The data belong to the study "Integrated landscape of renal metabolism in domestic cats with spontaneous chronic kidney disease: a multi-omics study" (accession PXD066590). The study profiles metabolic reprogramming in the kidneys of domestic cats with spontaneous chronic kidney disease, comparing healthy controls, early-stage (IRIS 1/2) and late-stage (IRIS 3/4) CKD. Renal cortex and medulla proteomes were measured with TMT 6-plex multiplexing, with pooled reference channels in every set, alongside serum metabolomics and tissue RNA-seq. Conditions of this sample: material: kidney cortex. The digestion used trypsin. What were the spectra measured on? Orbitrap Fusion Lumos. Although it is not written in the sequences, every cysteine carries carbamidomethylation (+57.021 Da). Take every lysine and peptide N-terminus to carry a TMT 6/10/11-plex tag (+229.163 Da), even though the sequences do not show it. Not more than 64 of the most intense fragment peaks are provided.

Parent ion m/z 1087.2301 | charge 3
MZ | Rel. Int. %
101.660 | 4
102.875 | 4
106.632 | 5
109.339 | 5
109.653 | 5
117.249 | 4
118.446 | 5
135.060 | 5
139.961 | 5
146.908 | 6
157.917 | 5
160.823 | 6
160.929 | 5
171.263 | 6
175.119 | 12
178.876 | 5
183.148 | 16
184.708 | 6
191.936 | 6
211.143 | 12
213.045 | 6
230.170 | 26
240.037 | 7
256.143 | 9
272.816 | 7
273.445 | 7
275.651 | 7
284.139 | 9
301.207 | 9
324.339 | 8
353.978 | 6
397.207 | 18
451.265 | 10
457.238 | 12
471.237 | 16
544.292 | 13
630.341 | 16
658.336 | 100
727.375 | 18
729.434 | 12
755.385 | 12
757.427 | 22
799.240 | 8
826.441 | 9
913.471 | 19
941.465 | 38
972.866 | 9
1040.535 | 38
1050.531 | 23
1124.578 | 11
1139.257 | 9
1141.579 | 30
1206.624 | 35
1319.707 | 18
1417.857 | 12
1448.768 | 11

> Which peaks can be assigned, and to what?
175.119 y1 | 183.148 int(PI-CO) | 211.143 int(PI) | 230.170 whole tag | 256.143 int(PW-CO) | 284.139 int(PW) | 301.207 b1 | 397.207 int(PIAD) | 451.265 y3 | 471.237 int(SHVF) | 544.292 b3 | 630.341 a4 | 658.336 b4 | 727.375 y5 | 755.385 b5 | 826.441 y6 | 913.471 a6 | 941.465 b6 | 1040.535 b7 | 1050.531 y8 | 1141.579 b8 | 1206.624 y10 | 1319.707 y11

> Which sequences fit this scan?
AENNPWVTPIADQFQLGVSHVFEYIR
Assignment confidence: 98%